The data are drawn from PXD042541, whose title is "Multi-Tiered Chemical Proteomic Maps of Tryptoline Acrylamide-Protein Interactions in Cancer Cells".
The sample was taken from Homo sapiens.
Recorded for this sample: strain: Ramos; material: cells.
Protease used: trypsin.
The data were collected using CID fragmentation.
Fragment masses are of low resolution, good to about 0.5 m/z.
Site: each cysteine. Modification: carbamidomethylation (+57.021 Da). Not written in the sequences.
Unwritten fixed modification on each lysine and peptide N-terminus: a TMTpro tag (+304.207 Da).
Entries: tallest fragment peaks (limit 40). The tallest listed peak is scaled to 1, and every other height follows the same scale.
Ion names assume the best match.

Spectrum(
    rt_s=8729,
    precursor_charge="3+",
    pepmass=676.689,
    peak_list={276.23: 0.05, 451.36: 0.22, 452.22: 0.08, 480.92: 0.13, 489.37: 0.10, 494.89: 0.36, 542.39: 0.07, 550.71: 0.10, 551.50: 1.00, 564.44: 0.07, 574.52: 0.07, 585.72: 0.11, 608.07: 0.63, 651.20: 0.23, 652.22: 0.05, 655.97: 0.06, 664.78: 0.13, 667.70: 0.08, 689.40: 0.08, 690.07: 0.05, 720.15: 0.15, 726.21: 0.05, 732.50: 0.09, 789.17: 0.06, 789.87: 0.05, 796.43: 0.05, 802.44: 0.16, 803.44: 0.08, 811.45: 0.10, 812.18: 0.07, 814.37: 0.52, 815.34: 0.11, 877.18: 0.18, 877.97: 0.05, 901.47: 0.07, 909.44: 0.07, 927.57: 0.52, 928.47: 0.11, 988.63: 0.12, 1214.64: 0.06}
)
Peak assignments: [(276.23, "y2"), (489.37, "b2"), (494.89, "b6++"), (542.39, "b7-H2O++"), (551.50, "b7++"), (608.07, "b8++"), (651.20, "y5"), (652.22, "y5 iso1"), (689.40, "b9++"), (796.43, "y6-H2O"), (802.44, "b5"), (803.44, "b5 iso1"), (811.45, "b11++"), (814.37, "y6"), (815.34, "y6 iso1"), (877.18, "b12++"), (909.44, "y7-H2O"), (927.57, "b13++ or y7"), (988.63, "b6"), (1214.64, "b8")]
Hits:
#1 ALPTDWLIYDEMTR, very strong, 99%
Theoretical neutral mass: 2027.0359 Da | Bond coverage: 8 of 13 | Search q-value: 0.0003 | From protein: 3'-5' RNA helicase YTHDC2 (YTHDC2, Q9H6S0) | Residues: 1029-1042 | Protein's organism: Homo sapiens | Observed mass: 2027.045 Da